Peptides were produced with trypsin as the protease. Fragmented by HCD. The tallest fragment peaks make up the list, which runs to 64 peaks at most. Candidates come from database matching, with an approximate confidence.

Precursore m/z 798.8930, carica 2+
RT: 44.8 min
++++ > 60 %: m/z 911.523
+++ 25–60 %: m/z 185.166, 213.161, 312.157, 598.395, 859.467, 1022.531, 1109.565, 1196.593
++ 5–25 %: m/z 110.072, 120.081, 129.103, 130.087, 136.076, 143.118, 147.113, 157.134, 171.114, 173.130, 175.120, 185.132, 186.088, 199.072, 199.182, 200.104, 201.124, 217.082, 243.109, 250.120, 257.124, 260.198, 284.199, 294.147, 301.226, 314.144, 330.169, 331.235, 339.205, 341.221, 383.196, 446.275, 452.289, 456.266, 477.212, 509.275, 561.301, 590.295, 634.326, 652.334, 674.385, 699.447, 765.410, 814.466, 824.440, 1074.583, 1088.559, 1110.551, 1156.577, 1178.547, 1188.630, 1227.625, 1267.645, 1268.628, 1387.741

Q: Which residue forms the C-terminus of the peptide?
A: Arginine, written R.

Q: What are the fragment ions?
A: 175.120 is y1 +R; 446.275 is y4 +TGL; 561.301 is y5 +D; 674.385 is y6 +L; 859.467 is y8 +GQ; 1022.531 is y9 +Y; 1109.565 is y10 +S; 1196.593 is y11 +S; 1267.645 is y12 +A; 634.326 is y12²⁺; 217.082 is b2 +ES; 330.169 is b3 +L; 590.295 is y11-NH3²⁺; 199.072 is b2-H2O; 312.157 is b3-H2O; 383.196 is b4-H2O; 136.076 is Y immonium

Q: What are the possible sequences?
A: ESLASSYGQLDTGLR (prob. 0.99)

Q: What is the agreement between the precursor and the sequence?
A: Theoretical m/z = 798.8968, thus error = -4.8 ppm.

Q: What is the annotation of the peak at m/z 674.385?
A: The peak at m/z 674.385 is assigned to y6, which represents the last 6 residues (LDTGLR), charge 1+.

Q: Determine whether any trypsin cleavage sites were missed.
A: No site was missed.

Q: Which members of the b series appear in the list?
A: b2 and b3.